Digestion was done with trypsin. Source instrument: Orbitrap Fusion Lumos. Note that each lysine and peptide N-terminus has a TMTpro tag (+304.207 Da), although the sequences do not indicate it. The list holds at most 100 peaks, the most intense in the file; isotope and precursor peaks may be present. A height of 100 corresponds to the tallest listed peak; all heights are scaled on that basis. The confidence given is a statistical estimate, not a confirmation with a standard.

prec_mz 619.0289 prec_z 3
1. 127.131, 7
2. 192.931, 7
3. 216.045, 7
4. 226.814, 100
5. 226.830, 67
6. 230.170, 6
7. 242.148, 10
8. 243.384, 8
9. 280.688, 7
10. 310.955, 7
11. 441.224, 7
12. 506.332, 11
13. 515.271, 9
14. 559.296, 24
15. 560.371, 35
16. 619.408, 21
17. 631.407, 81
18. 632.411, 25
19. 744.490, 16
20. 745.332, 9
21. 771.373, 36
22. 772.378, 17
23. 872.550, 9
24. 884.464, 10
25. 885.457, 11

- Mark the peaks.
  y4 559.296, y6 +PD 771.373, y7 +L 884.464, b3 +AIA 560.371, b4 +A 631.407, b5 +L 744.490, b6 +Q 872.550, y3-NH3 441.224, int(LQ) 242.148, reporter 127.131, b4 13C 632.411, y6 13C 772.378

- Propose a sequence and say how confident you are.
  AIAALQVLPDTPWR
Confidence in the match: 99%

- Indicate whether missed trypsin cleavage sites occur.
  The peptide contains none.